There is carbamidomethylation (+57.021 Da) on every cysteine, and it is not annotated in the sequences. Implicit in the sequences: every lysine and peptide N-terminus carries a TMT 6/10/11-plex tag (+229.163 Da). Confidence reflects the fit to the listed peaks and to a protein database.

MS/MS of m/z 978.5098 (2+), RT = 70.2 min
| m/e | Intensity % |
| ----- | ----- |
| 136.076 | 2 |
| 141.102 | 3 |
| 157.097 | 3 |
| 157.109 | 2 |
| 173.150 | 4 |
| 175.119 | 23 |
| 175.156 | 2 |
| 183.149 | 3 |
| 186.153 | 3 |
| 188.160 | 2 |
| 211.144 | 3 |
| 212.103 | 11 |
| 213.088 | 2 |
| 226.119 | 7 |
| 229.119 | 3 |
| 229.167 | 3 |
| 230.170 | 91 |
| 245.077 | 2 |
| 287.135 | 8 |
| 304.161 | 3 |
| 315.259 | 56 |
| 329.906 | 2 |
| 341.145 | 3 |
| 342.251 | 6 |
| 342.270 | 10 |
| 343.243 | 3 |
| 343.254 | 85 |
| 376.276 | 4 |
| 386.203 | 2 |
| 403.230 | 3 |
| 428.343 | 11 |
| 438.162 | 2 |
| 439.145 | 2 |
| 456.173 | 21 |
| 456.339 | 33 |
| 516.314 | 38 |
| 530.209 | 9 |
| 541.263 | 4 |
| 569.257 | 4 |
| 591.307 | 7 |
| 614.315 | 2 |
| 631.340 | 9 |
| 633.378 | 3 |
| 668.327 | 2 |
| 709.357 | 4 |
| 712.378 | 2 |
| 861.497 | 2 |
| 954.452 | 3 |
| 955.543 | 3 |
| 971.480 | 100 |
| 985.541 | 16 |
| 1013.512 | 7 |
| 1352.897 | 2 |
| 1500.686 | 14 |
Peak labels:
- 175.119: y1 +R
- 304.161: y2 +E
- 403.230: y3 +V
- 516.314: y4 +I
- 631.340: y5 +D
- 971.480: y8 +PNE
- 1500.686: y13
- 343.254: b1 +I
- 456.339: b2 +I
- 985.541: b7
- 157.109: y1-H2O
- 287.135: y2-NH3
- 386.203: y3-NH3
- 614.315: y5-NH3
- 954.452: y8-NH3
- 315.259: a1
- 428.343: a2
- 183.149: int IP-CO
- 211.144: int IP
- 212.103: int PN
- 213.088: int DP
- 229.119: int DI
- 245.077: int ED
- 341.145: int PNE
- 456.173: int EDPN
- 530.209: int PSTED
- 569.257: int PNEDI
- 668.327: int PNEDIV
- 230.170: tag ion
ID: IIPSTEDPNEDIVER
Confidence: high, 99%
Modified residues: only the fixed ones
Chemical formula: C81[13C]4H139N20[15N]O31
Intensity explained: 86%
Backbone bonds with an ion: 8 of 14
Protein: Immunoglobulin J chain (Jchain, P01592)
Location: 43-57
Precursor neutral mass: 1955.005 Da

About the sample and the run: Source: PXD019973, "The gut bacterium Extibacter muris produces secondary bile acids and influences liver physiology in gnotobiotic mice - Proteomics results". Sample organism: Mus musculus. Conditions of this sample: material: liver. The digesting enzyme was trypsin. Instrument | Q Exactive HF.